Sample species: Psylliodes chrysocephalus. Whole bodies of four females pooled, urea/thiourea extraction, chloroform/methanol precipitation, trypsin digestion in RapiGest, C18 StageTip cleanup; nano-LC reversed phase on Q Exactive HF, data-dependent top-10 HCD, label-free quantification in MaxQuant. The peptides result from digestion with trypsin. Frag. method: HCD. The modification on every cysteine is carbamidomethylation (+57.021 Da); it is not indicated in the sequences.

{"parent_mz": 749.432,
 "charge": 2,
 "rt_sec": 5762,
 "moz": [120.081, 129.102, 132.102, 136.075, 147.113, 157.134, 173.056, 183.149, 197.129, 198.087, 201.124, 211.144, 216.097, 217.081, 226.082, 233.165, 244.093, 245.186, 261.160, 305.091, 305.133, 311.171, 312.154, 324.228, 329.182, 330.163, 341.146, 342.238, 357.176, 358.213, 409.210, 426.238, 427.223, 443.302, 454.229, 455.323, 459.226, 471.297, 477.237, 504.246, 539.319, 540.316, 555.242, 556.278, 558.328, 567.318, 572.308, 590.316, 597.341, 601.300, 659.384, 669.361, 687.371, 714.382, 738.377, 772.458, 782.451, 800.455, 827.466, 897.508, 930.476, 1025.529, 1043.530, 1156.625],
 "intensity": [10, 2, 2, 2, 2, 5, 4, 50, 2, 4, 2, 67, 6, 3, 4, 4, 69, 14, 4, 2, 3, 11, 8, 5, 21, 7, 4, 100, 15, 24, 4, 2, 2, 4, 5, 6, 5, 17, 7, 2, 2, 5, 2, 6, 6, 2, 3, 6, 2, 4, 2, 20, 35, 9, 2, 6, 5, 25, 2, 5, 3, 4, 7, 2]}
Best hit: GDAIPIFLSEIPLL
Match probability: 99%
Modified residues: none; Chemical formula: C72H116N14O20; Matched intensity: 58%; Cleavages seen: 11 of 13; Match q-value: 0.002; Source protein: Acetyl-CoA hydrolase (PSYICH_LOCUS1176, A0A9P0CIF1); Observed mass: 1496.849 Da; Order not shown by the fragments: G1-D2, S9-E10
Peak assignments:
120.081 → immonium F
132.102 → y1
173.056 → b2
216.097 → a3
226.082 → b3-H2O
244.093 → b3
245.186 → y2
312.154 → internal LSE-H2O
324.228 → y3-H2O
329.182 → a4
330.163 → internal LSE
342.238 → y3
357.176 → b4
358.213 → internal PIF
426.238 → a5
454.229 → b5
455.323 → y4
471.297 → internal IPIF
477.237 → internal FLSE
539.319 → a6
558.328 → internal PIFLS
567.318 → b6
687.371 → internal PIFLSE
714.382 → b7
827.466 → b8
1025.529 → b10-H2O
1156.625 → b11